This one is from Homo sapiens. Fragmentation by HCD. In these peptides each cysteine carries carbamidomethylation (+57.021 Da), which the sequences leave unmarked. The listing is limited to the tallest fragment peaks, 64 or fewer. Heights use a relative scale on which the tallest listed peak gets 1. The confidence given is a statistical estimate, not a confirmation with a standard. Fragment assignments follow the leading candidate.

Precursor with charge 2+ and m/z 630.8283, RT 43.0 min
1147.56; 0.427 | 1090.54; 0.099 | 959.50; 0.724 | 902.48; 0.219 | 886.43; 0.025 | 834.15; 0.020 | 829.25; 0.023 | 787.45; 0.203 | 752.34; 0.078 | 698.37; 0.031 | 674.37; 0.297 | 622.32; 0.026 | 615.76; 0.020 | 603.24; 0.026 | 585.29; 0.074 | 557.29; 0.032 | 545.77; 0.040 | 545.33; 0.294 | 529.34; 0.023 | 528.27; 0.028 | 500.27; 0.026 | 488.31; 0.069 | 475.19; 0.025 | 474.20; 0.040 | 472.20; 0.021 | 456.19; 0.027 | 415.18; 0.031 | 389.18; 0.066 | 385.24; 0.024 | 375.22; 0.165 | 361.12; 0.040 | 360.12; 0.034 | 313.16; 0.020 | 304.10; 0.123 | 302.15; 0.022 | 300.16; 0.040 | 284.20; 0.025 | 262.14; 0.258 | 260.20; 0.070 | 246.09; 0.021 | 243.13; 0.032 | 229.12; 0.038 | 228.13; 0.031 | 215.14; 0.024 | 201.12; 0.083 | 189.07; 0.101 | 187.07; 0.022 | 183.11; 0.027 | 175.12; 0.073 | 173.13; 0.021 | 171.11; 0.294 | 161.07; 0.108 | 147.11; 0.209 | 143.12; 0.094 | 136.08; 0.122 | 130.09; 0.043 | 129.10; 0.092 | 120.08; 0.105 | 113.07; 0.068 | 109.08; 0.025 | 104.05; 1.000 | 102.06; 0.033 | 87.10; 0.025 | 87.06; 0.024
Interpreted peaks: y1 = 147.11; y2 = 262.14; y3 = 375.22; y4 = 488.31; y5 = 545.33; y6 = 674.37; y7 = 787.45; y8 = 902.48; y9 = 959.50; y10 = 1090.54; y10(2+) = 545.77; y11 = 1147.56; b2 = 171.11; b3 = 302.15; b5 = 474.20; b9 = 886.43; y1-H2O = 129.10; y1-NH3 = 130.09; b5-H2O = 456.19; a2 = 143.12; precursor-NH3(2+) = 622.32; internal-GM-CO = 161.07; internal-EG = 187.07; internal-GM = 189.07; internal-DI-CO = 201.12; internal-IE-CO = 215.14; internal-DI = 229.12; internal-IE = 243.13; internal-GMG = 246.09; internal-GLI = 284.20; internal-IEG = 300.16; internal-MGD = 304.10; internal-GMGD = 361.12; internal-GDIE = 415.18; immonium E = 102.06; immonium M = 104.05
Sequence: LGMGDIEGLIDK, 99%
Mods: none; Calculated monoisotopic mass: 1259.6431 Da; Backbone bonds with an ion: 11 of 11; Precursor neutral mass: 1259.642 Da; Residues whose order the peaks leave open: none